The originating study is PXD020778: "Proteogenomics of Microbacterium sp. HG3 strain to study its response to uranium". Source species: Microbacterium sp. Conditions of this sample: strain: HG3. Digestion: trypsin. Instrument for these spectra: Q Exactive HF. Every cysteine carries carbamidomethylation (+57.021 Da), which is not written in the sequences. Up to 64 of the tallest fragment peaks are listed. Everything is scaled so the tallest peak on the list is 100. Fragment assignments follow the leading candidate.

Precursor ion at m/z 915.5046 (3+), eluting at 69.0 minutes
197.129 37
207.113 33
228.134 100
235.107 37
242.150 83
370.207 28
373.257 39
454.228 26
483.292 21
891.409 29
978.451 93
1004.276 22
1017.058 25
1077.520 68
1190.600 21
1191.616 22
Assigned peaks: 373.26 (y3); 242.15 (b3); 370.21 (b4); 483.29 (b5)
Ranking: {"AAVQLTEPVVTATAPIPSEARPGDVVR": "60%"}
Neutral mass: 2743.492 Da